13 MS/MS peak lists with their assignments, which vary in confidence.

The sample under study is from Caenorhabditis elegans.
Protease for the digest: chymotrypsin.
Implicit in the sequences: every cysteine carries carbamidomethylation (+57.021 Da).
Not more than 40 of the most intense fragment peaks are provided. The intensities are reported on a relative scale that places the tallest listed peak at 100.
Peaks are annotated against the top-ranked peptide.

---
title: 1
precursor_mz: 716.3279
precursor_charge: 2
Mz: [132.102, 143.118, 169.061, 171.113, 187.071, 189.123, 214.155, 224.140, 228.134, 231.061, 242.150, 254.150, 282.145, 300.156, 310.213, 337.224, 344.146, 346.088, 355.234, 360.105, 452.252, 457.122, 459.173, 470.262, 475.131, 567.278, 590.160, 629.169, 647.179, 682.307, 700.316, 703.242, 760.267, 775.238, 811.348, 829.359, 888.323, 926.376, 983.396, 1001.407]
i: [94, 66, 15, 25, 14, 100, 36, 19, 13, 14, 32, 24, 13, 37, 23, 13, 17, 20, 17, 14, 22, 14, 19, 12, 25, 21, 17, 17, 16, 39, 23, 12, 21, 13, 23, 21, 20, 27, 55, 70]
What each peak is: 132.102: y1 +L; 189.123: y2 +G; 242.150: b2 +QL; 355.234: b3 +I; 470.262: b4 +D; 700.316: b6 +DD; 829.359: b7 +E; 1001.407: b9 +DG; 171.113: y2-18; 300.156: y3-18; 224.140: b2-18; 337.224: b3-18; 452.252: b4-18; 567.278: b5-18; 682.307: b6-18; 811.348: b7-18; 926.376: b8-18; 983.396: b9-18; 214.155: a2; 169.061: int EG-18; 187.071: int EG; 231.061: int DD; 344.146: int IDD; 346.088: int DDD; 360.105: int DDE; 459.173: int IDDD; 475.131: int DDDE
Possible peptides:
  QLIDDDEDGLEGL | 0.99
Modifications: none
Matched intensity: 75%
Precursor neutral mass: 1430.641 Da

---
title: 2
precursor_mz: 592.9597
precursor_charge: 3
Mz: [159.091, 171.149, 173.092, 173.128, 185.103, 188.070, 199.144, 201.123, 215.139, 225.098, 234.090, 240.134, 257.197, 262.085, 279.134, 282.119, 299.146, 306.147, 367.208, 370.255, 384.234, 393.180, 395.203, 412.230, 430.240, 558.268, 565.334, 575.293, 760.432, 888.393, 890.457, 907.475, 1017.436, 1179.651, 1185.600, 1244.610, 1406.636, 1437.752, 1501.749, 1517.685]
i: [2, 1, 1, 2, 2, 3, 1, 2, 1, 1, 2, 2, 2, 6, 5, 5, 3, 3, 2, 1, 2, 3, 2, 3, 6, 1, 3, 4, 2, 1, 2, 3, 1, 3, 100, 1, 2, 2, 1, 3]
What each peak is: 760.432: y6; 1406.636: y12; 888.393: b8; 1017.436: b9 +E; 558.268: y9-18^2+; 1517.685: y13-18; 159.091: imm. W
Possible peptides:
  KIEGSEDEEAVKKEW | 0.60
  something unlisted | 0.40
Precursor neutral mass: 1775.857 Da

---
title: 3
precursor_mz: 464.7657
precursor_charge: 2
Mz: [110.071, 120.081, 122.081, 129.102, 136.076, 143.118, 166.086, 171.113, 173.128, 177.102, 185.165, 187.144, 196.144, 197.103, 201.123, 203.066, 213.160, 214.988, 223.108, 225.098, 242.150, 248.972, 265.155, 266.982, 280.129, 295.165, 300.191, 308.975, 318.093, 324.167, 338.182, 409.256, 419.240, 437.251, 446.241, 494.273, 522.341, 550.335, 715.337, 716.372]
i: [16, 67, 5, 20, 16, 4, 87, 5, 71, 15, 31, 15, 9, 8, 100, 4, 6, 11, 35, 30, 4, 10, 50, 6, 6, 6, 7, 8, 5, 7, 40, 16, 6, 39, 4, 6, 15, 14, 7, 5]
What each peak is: 166.086: y1 +F; 223.108: y2 +G; 280.129: y3 +G; 716.372: y7; 213.160: b2 +LV; 300.191: b3 +S; 437.251: b4 +H; 550.335: b5 +L; 419.240: b4-18; 185.165: a2; 409.256: a4; 522.341: a5; 324.167: int VSH; 338.182: int SHL; 110.071: imm. H; 120.081: imm. F
Possible peptides:
  LVSHLVGGF | 0.99
Modifications: none
Matched intensity: 48%
Precursor neutral mass: 927.517 Da

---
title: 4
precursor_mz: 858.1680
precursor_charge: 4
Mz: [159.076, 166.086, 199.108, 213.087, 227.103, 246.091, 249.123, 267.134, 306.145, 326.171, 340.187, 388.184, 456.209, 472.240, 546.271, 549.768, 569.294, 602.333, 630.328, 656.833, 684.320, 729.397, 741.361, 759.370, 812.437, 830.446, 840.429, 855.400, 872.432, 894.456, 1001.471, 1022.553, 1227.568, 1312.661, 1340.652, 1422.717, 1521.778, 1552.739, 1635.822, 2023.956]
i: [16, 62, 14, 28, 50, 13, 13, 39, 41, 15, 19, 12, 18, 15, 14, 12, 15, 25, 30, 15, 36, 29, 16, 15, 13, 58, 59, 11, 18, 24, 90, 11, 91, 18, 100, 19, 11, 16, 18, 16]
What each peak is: 166.086: y1 +F; 267.134: y2 +T; 546.271: b4; 872.432: b7 +PTQ; 1001.471: b8 +E; 549.768: b9^2+ +P; 1227.568: b10 +E; 1340.652: b11 +I; 1552.739: b13 +PD; 2023.956: b17; 249.123: y2-18; 306.145: y3-18; 855.400: b7-17; 1312.661: a11; 159.076: int GT; 199.108: int PT; 213.087: int PD; 227.103: int EP; 246.091: int NM; 326.171: int IPD; 340.187: int PEI; 456.209: int PTQE; 472.240: int DIKD; 569.294: int PDIKD; 684.320: int PDIKDD
Possible peptides:
  KKECPTQEPEIPDIKDDPIKGIDDVNMGTF | 0.90
Modifications: only the fixed ones
Matched intensity: 69%
Precursor neutral mass: 3428.643 Da

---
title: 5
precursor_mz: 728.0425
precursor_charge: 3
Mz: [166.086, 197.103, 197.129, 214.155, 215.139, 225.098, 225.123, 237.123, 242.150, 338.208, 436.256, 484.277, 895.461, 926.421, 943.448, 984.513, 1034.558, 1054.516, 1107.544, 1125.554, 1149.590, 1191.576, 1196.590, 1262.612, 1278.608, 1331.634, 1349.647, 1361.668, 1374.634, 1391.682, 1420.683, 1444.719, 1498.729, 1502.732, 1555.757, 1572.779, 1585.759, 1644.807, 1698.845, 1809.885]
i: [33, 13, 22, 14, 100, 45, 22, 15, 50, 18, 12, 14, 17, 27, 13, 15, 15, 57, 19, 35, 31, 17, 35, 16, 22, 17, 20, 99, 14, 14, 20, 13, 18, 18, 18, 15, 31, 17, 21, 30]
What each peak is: 166.086: y1 +F; 237.123: y2 +A; 436.256: y4 +KA; 1034.558: y9; 1149.590: y10 +D; 1361.668: y12 +PD; 1498.729: y13 +H; 1585.759: y14 +S; 1698.845: y15 +I; 484.277: b4; 1809.885: y16-17; 225.123: b2-18; 338.208: b3-18; 215.139: a2; 197.103: int SH-28; 214.155: int IQ-28; 225.098: int SH; 242.150: int IQ
Possible peptides:
  ELIQISHPDDREALEKAAF | 0.99
Modifications: none
Matched intensity: 56%
Precursor neutral mass: 2181.106 Da

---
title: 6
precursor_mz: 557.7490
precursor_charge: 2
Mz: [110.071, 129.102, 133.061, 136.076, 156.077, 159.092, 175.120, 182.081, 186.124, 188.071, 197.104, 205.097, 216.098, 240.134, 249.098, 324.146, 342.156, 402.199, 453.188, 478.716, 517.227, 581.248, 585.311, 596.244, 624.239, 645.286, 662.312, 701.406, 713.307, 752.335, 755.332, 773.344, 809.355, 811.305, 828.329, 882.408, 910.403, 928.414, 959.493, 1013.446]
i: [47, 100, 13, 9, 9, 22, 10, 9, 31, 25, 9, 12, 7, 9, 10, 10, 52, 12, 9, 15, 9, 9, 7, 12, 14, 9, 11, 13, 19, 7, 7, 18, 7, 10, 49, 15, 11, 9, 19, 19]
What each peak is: 205.097: y1 +W; 342.156: y2 +H; 713.307: y5 +DQQ; 828.329: y6 +D; 478.716: y7^2+ +K; 1013.446: y8 +G; 402.199: b4; 517.227: b5 +D; 645.286: b6 +Q; 773.344: b7 +Q; 910.403: b8 +H; 324.146: y2-18; 453.188: y3-17; 581.248: y4-17; 811.305: y6-17; 755.332: b7-18; 882.408: a8; 186.124: int GK; 110.071: imm. H; 159.092: imm. W
Possible peptides:
  TGKDDQQHW | 0.99
Modifications: none
Matched intensity: 56%
Precursor neutral mass: 1113.483 Da

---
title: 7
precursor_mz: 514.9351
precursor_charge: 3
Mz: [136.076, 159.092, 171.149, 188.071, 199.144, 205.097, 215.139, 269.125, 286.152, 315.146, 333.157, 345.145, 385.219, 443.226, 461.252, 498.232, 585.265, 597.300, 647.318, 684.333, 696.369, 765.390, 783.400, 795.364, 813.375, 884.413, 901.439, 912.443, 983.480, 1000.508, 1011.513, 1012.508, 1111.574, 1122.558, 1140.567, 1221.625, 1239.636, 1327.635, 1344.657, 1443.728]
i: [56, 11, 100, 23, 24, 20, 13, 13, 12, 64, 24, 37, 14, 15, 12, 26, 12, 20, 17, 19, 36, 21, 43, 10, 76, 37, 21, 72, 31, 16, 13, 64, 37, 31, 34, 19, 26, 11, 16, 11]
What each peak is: 205.097: y1 +W; 333.157: y2 +Q; 461.252: y3 +K; 647.318: y5 +DA; 1344.657: y11; 1443.728: y12 +V; 199.144: b2 +VV; 696.369: b6; 783.400: b7 +S; 1011.513: b9 +ID; 315.146: y2-18; 1327.635: y11-17; 765.390: b7-18; 171.149: a2; 385.219: int VER; 443.226: int DAKQ; 498.232: int ERPD; 159.092: imm. W
Possible peptides:
  VVERPDSIDAKQW | 0.99
Modifications: none
Matched intensity: 41%
Precursor neutral mass: 1541.783 Da

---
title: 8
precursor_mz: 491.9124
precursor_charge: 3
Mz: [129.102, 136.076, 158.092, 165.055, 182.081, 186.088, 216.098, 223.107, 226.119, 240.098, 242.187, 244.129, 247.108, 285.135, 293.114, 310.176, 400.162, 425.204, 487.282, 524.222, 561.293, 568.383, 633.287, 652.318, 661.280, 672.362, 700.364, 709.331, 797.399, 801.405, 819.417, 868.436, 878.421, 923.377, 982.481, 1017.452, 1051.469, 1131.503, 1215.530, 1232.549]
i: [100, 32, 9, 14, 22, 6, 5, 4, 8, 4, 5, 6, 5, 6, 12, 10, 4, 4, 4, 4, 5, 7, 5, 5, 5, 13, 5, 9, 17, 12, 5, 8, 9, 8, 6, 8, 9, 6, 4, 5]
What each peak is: 182.081: y1 +Y; 310.176: y2 +K; 425.204: y3 +D; 709.331: y5 +HF; 1017.452: y8 +GNH; 1131.503: y9 +N; 1232.549: y10 +T; 242.187: b2 +LK; 1215.530: y10-17; 400.162: int HFD; 136.076: imm. Y
Possible peptides:
  LKTNGNHHFDKY | 0.99
Modifications: none
Matched intensity: 26%
Precursor neutral mass: 1472.715 Da

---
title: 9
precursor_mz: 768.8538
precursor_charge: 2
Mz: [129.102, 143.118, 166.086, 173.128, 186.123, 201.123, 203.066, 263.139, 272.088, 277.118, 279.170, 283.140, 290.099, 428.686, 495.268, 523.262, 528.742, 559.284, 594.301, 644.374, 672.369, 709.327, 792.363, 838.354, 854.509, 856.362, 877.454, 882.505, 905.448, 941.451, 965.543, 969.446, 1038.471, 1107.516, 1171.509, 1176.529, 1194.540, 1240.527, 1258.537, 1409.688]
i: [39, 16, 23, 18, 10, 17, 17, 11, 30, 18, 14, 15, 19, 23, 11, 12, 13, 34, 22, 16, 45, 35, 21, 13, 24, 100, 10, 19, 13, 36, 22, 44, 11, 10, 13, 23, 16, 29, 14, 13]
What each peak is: 166.086: y1 +F; 279.170: y2 +L; 523.262: b5; 594.301: b6 +A; 709.327: b7 +D; 856.362: b8 +M(+15.99); 428.686: b8^2+; 969.446: b9 +I; 528.742: b10^2+ +S; 1171.509: b11 +D; 1258.537: b12 +S; 792.363: b8-64; 838.354: b8-18; 905.448: b9-64; 1038.471: b10-18; 1194.540: b12-64; 1240.527: b12-18; 143.118: a2; 495.268: a5; 941.451: a9; 173.128: int IS-28; 201.123: int IS; 203.066: int SD; 272.088: int SDS-18; 290.099: int SDS
Possible peptides:
  GLQSHADM(+15.99)ISDSLF | 0.99
Modifications: oxidation on M8
Matched intensity: 65%
Precursor neutral mass: 1535.693 Da

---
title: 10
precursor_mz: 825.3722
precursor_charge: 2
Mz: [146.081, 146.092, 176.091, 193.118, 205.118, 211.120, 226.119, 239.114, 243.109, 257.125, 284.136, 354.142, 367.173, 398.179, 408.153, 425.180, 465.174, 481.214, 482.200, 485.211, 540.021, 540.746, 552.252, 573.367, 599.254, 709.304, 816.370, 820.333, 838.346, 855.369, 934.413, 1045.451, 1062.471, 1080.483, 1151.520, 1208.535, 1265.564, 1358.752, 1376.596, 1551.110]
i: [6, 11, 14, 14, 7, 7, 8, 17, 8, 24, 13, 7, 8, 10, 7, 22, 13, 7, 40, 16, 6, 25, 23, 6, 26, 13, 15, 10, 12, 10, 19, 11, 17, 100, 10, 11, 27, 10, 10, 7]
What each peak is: 284.136: y2 +HQ; 398.179: y4 +GG; 485.211: y5 +S; 599.254: y6 +N; 855.369: y8 +QQ; 1080.483: y10 +PQ; 540.746: y10^2+; 1151.520: y11 +A; 1208.535: y12 +G; 1265.564: y13 +G; 257.125: b2 +QQ; 709.304: y7-18; 838.346: y8-17; 1062.471: y10-18; 1376.596: y14-17; 239.114: b2-18; 367.173: b3-18; 425.180: b4-17; 481.214: b5-18; 482.200: b5-17; 552.252: b6-18; 816.370: p-18^2+; 226.119: int PQ; 243.109: int QN
Possible peptides:
  QQQGGAPQQQNSGGHQ | 0.99
Modifications: none
Matched intensity: 75%
Precursor neutral mass: 1648.730 Da

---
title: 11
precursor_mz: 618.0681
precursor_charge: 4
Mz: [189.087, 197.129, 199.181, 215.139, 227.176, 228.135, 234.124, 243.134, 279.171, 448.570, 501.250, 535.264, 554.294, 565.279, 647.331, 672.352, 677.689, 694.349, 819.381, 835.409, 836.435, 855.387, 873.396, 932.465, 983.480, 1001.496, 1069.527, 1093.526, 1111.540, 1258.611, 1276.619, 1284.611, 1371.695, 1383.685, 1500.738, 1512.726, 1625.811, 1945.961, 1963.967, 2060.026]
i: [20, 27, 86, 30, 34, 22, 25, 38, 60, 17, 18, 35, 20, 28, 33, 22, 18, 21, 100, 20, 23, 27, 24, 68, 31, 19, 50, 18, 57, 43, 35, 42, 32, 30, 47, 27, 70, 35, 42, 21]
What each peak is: 279.171: y2 +FL; 873.396: b8; 1001.496: b9 +K; 501.250: b9^2+; 565.279: b10^2+ +Q; 1276.619: b11 +F; 1963.967: b17; 554.294: b5-18; 855.387: b8-18; 983.480: b9-18; 1111.540: b10-18; 1258.611: b11-18; 1371.695: b12-18; 1500.738: b13-18; 1945.961: b17-18; 2060.026: b18-17
Possible peptides:
  EAKKDGEDKQFIEKTSEINFL | 0.90
Modifications: none
Matched intensity: 38%
Precursor neutral mass: 2468.243 Da

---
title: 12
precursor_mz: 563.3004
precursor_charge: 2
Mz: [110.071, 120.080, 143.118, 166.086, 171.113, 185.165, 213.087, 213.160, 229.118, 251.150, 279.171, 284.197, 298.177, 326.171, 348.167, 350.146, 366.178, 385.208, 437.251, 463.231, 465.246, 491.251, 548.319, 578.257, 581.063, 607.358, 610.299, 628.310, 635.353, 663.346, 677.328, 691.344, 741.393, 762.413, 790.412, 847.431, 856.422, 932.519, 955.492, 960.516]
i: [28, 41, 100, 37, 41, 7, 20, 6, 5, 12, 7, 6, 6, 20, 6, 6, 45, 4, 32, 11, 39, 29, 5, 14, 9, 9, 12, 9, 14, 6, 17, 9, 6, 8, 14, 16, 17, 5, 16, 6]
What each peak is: 166.086: y1 +F; 279.171: y2 +I; 491.251: y4 +PD; 628.310: y5 +H; 741.393: y6 +L; 856.422: y7 +D; 955.492: y8 +V; 171.113: b2 +GL; 385.208: b4 +VD; 635.353: b6 +LH; 847.431: b8 +PD; 960.516: b9 +I; 610.299: y5-18; 143.118: a2; 607.358: a6; 932.519: a9; 185.165: int LV-28; 213.087: int PD; 213.160: int LV; 229.118: int DL; 251.150: int LH; 326.171: int PDI; 350.146: int HPD; 366.178: int DLH; 463.231: int DLHP; 465.246: int VDLH; 110.071: imm. H; 120.080: imm. F
Possible peptides:
  GLVDLHPDIF | 0.99
Modifications: none
Matched intensity: 81%
Precursor neutral mass: 1124.586 Da

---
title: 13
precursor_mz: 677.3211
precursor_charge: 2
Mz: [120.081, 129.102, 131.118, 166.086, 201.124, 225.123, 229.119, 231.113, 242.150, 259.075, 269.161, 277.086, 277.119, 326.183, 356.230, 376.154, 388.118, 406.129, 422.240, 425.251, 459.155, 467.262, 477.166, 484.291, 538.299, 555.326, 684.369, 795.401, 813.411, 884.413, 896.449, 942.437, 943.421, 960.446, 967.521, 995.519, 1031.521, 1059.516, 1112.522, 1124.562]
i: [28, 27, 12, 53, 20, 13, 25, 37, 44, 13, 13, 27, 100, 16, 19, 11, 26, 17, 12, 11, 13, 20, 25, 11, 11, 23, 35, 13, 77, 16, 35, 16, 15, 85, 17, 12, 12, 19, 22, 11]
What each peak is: 166.086: y1 +F; 356.230: b3 +KNI; 484.291: b4 +Q; 555.326: b5 +A; 684.369: b6 +E; 813.411: b7 +E; 960.446: b8 +M(+15.99); 1059.516: b9 +V; 277.119: y2-18; 467.262: b4-17; 538.299: b5-17; 269.161: b5-18^2+; 795.401: b7-18; 896.449: b8-64; 942.437: b8-18; 943.421: b8-17; 995.519: b9-64; 1124.562: b10-64; 1031.521: a9; 201.124: int VE-28; 229.119: int VE; 242.150: int IQ; 259.075: int EM(+15.99)-18; 277.086: int EM(+15.99); 376.154: int EM(+15.99)V; 388.118: int EEM(+15.99)-18; 406.129: int EEM(+15.99); 477.166: int AEEM(+15.99); 120.081: imm. F
Possible peptides:
  KNIQAEEM(+15.99)VEF | 0.99
Modifications: oxidation on M8
Matched intensity: 81%
Precursor neutral mass: 1352.628 Da